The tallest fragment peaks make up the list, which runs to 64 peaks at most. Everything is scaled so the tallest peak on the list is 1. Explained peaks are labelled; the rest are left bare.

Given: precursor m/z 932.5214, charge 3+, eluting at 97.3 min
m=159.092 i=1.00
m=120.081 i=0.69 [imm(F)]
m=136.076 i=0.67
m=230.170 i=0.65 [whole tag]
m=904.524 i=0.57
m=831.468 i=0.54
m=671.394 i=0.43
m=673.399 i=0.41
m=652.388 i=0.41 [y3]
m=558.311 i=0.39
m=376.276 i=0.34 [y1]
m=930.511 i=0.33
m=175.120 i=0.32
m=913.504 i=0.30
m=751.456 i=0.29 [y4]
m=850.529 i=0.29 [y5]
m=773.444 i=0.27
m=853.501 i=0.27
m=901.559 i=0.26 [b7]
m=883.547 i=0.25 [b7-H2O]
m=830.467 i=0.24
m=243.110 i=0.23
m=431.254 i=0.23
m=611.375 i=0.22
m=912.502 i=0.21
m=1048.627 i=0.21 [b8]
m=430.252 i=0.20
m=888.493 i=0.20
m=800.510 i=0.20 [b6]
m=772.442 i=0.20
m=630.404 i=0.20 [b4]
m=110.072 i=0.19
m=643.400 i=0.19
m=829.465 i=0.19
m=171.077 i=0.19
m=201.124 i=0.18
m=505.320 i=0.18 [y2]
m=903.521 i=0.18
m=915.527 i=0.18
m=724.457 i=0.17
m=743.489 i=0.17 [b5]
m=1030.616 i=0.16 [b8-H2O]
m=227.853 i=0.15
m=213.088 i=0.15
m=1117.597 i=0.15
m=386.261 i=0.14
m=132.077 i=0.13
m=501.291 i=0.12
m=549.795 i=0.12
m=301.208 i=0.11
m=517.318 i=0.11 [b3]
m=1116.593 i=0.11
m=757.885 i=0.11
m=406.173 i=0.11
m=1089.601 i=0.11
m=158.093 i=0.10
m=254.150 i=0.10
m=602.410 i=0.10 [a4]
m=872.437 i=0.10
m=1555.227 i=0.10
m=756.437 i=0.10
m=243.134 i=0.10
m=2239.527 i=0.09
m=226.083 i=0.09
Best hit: [+229.1629]-SISLLGTFPDLGTDDAIVVFEK[+229.1629] (high)
PTMs: a TMT 6/10/11-plex tag on the N-terminus and a TMT 6/10/11-plex tag on K22 | Monoisotopic mass: 2794.5410 Da | Explained intensity: 29% | Bond coverage: 11 of 21 | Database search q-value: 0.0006 | Measured neutral mass: 2794.542 Da | Order not fixed by the main ion series: S1-S3, P9-I17

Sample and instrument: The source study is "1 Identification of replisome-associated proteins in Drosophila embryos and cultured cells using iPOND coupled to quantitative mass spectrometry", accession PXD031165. In terms of species, the sample is from Drosophila melanogaster. iPOND (isolation of proteins on nascent DNA) coupled to TMT quantitative proteomics was used to identify replication fork-associated proteins in post-MZT Drosophila embryos and cultured S2 cells. EdU pulse-labelled samples were compared with thymidine chase controls across biological replicates multiplexed in one TMT experiment per system. Conditions of this sample: extract: iPOND streptavidin pull-down of EdU-labelled nascent chromatin; multiplexed conditions: EdU pulse and thymidine chase replicates. Protein cleavage by trypsin. Ion dissociation was performed by HCD.